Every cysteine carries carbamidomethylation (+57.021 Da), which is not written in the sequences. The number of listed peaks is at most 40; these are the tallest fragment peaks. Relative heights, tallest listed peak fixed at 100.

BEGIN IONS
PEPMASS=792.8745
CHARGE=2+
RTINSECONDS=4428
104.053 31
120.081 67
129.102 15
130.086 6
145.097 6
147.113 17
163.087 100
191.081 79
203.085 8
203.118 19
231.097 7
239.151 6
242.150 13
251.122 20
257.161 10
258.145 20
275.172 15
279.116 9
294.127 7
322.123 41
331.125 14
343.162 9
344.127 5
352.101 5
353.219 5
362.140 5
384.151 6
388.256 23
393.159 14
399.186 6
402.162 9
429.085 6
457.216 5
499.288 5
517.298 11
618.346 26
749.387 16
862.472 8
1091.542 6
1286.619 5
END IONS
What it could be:
#1 (+43.01)-FMATNDLMTELQK	high
Mods: carbamylation on the N-terminus; Elemental formula: C67H109N17O23S2; Calculated monoisotopic mass: 1583.7324 Da; Precursor mass error: +1.3 ppm; Backbone bonds with an ion: 11 of 12; Protein match: Cullin-associated NEDD8-dissociated protein 1 (CAND1, Q86VP6); Residues: 24-36; Order not shown by the fragments: N5-D6
Labelled peaks:
147.113,y1
275.172,y2
388.256,y3
517.298,y4
618.346,y5
749.387,y6
862.472,y7
1091.542,y9
191.081,b1
322.123,b2
393.159,b3
129.102,y1-H2O
130.086,y1-NH3
257.161,y2-H2O
258.145,y2-NH3
499.288,y4-H2O
163.087,a1
294.127,a2
203.085,int(MA)
231.097,int(TE)
242.150,int(LQ)
331.125,int(TND)
343.162,int(NDL)
344.127,int(MTE-H2O)
362.140,int(MTE)
402.162,int(ATND)
104.053,imm M
120.081,imm F

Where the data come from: The sample derives from Homo sapiens. Sample details: clinical group: histologically normal; time: adult; material: CD4+ T cells; extract: basic reversed-phase peptide fractionation; method: basic reversed-phase fractionation, LTQ Orbitrap Velos; fraction: 21. The protease here was trypsin. Fragmentation method: HCD.